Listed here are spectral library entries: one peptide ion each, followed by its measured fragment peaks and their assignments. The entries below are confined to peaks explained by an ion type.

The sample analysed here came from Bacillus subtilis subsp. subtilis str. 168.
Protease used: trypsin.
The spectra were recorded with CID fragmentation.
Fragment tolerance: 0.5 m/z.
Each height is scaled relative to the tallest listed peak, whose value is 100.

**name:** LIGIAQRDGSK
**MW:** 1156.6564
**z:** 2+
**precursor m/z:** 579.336
|m/z (Th)|Relative intensity|ion|
|-----|-----|-----|
|199.1|20|a(2)|
|227.1|15|b(2)|
|284.1|16|b(3)|
|291.1|33|y(3)|
|369.3|20|a(4)|
|381.3|7|y(7)²⁺|
|397.2|17|b(4)|
|398.3|4|b(4)+i|
|406.3|7|y(4)|
|437.9|10|y(8)²⁺|
|457.5|10|y(9)-H2O²⁺|
|466.2|100|y(9)²⁺|
|468.5|4|b(5)|
|523.0|42|y(10)²⁺|
|562.3|23|y(5)|
|570.5|60|precursor-H2O²⁺|
|690.4|23|y(6)|
|691.5|8|y(6)+i|
|743.4|6|y(7)-H2O|
|744.5|6|y(7)-NH3|
|752.5|5|b(7)|
|761.4|82|y(7)|
|762.5|22|y(7)+i|
|867.6|58|b(8)|
|868.6|25|b(8)+i|
|874.5|7|y(8)|
|913.5|7|y(9)-H2O|
|914.5|7|y(9)-NH3|
|924.6|6|b(9)|
|931.5|83|y(9)|
|932.5|32|y(9)+i|
END
Assignment confidence: near certain, 99%

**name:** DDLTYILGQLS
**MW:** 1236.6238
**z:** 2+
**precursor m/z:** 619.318
|m/z (Th)|Relative intensity|ion|
|-----|-----|-----|
|386.3|7|y(4)-H2O|
|404.3|20|y(4)|
|405.5|5|y(4)+i|
|427.3|7|b(4)-H2O|
|445.3|12|b(4)|
|499.3|7|y(5)-H2O|
|517.3|100|y(5)|
|518.4|17|y(5)+i|
|590.3|37|b(5)-H2O|
|591.4|16|b(5)-H2O+i|
|608.3|24|b(5)|
|609.3|4|b(5)+i|
|610.6|15|precursor-H2O²⁺|
|630.5|28|y(6)|
|631.5|7|y(6)+i|
|721.4|91|b(6)|
|722.4|22|b(6)+i|
|793.5|20|y(7)|
|794.6|8|y(7)+i|
|816.5|9|b(7)-H2O|
|834.5|51|b(7)|
|835.5|13|b(7)+i|
|894.6|6|y(8)|
|1019.5|20|b(9)|
|1020.6|8|b(9)+i|
|1132.6|11|b(10)|
END
Assignment confidence: near certain, 99%

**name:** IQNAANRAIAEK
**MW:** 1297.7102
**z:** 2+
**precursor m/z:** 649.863
|m/z (Th)|Relative intensity|ion|
|-----|-----|-----|
|242.2|15|b(2)|
|258.1|11|y(2)-H2O|
|276.1|17|y(2)|
|347.2|37|y(3)|
|356.2|6|b(3)|
|420.3|8|b(8)²⁺|
|460.3|12|y(4)|
|498.3|5|b(5)|
|529.4|43|y(10)²⁺|
|531.4|8|y(5)|
|576.9|7|b(11)²⁺|
|593.5|38|y(11)²⁺|
|641.3|51|precursor-H2O²⁺|
|687.5|15|y(6)|
|768.4|22|b(7)|
|769.4|6|b(7)+i|
|801.5|18|y(7)|
|822.6|6|b(8)-NH3|
|839.5|22|b(8)|
|840.4|9|b(8)+i|
|872.4|33|y(8)|
|873.5|10|y(8)+i|
|924.5|8|a(9)|
|943.5|21|y(9)|
|944.6|6|y(9)+i|
|952.5|100|b(9)|
|953.5|40|b(9)+i|
|1023.6|51|b(10)|
|1024.6|32|b(10)+i|
|1039.5|13|y(10)-H2O|
|1040.6|16|y(10)-NH3|
|1041.5|9|y(10)-NH3+i|
|1057.7|69|y(10)|
|1058.6|30|y(10)+i|
|1152.7|57|b(11)|
|1153.6|27|b(11)+i|
END
Assignment confidence: near certain, 99%

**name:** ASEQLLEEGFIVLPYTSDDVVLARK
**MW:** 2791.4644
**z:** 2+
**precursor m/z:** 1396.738
|m/z (Th)|Relative intensity|ion|
|-----|-----|-----|
|586.5|2|y(5)|
|685.5|5|y(6)|
|800.7|13|y(7)|
|900.6|4|b(8)|
|915.7|3|y(8)|
|957.6|4|b(9)|
|1002.7|4|y(9)|
|1104.8|10|b(10)|
|1105.7|3|b(10)+i|
|1199.8|3|b(11)-H2O|
|1217.8|11|b(11)|
|1218.7|5|b(11)+i|
|1298.9|6|b(12)-H2O|
|1316.7|9|b(12)|
|1317.8|8|b(12)+i|
|1345.8|6|y(12)-H2O|
|1346.8|7|y(12)-NH3|
|1363.8|100|y(12)|
|1364.9|51|y(12)+i|
|1429.8|6|b(13)|
|1458.9|7|y(13)-H2O|
|1460.0|6|y(13)-H2O+i|
|1477.0|51|y(13)|
|1477.9|29|y(13)+i|
|1576.0|35|y(14)|
|1577.0|21|y(14)+i|
|1689.1|22|y(15)|
|1690.0|8|b(15)|
|1836.2|7|y(16)|
|1837.1|5|y(16)+i|
|1893.2|14|y(17)|
|1894.2|15|y(17)+i|
END
Assignment confidence: near certain, 99%

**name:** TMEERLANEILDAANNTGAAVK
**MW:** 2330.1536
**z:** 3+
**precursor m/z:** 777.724
|m/z (Th)|Relative intensity|ion|
|-----|-----|-----|
|445.4|11|y(5)|
|546.4|17|y(6)|
|594.5|25|b(10)²⁺|
|651.1|25|b(11)²⁺|
|660.3|18|y(7)|
|708.6|36|b(12)²⁺|
|744.1|67|b(13)²⁺ or y(21)³⁺|
|756.4|20|y(8)-H2O|
|845.5|49|y(9)|
|846.5|14|y(9)+i|
|893.7|19|b(16)²⁺|
|916.7|9|y(10)|
|944.0|15|b(17)²⁺|
|972.7|13|b(18)²⁺|
|1008.3|24|b(19)²⁺|
|1031.6|34|y(11)|
|1043.5|14|b(20)²⁺|
|1074.7|11|b(9)|
|1093.4|100|b(21)²⁺|
|1144.7|12|y(12)|
END
Assignment confidence: near certain, 99%

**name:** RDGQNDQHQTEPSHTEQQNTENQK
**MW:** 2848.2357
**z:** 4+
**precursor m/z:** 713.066
|m/z (Th)|Relative intensity|ion|
|-----|-----|-----|
|540.3|43|b(9)²⁺|
|621.0|32|b(16)³⁺|
|655.5|38|b(11)²⁺|
|686.3|100|b(6)|
|687.3|26|b(6)+i|
|704.3|56|b(12)²⁺|
|733.2|17|y(6)|
|771.1|30|y(13)²⁺|
|814.5|16|b(7)|
|815.9|31|b(14)²⁺|
|885.9|35|y(15)²⁺|
END
Assignment confidence: near certain, 99%